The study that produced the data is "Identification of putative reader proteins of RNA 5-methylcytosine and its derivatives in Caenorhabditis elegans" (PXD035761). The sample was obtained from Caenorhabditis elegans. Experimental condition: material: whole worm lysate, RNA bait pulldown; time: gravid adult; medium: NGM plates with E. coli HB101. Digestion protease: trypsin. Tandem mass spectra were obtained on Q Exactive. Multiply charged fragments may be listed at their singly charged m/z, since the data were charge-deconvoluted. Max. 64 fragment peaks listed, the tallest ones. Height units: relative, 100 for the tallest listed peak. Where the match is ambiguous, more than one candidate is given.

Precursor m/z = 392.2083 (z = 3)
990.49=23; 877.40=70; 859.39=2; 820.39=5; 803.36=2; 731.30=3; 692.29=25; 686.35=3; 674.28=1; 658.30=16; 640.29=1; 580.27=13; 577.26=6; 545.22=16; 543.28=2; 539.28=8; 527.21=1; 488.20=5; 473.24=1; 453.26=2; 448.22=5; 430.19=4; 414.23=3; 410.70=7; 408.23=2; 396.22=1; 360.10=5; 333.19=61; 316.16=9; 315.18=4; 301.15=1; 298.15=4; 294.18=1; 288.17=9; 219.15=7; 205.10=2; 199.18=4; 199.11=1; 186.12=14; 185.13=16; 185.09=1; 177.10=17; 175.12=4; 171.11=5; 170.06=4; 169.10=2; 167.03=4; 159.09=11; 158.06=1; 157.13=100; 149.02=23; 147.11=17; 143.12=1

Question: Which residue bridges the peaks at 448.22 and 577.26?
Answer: That is a gap of 129.04, so it matches glutamate (E) (residue mass 129.04).

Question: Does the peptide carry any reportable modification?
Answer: No, there is none to report.

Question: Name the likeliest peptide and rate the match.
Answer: AIIGKDEDWK
Confidence: 99%
Other contenders: none

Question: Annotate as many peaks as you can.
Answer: 143.12 -> internal IG-CO | 147.11 -> y1 | 157.13 -> a2 | 159.09 -> imm(W) | 171.11 -> internal IG | 185.13 -> b2 | 186.12 -> internal GK | 301.15 -> internal GKD | 315.18 -> y2-H2O | 316.16 -> y2-NH3 | 333.19 -> y2 | 360.10 -> internal DED | 410.70 -> y6²⁺ | 414.23 -> internal IGKD | 430.19 -> internal GKDE | 448.22 -> y3 | 488.20 -> internal KDED | 577.26 -> y4 | 674.28 -> y5-H2O | 692.29 -> y5 | 803.36 -> y6-NH3 | 820.39 -> y6 | 859.39 -> y7-H2O | 877.40 -> y7 | 990.49 -> y8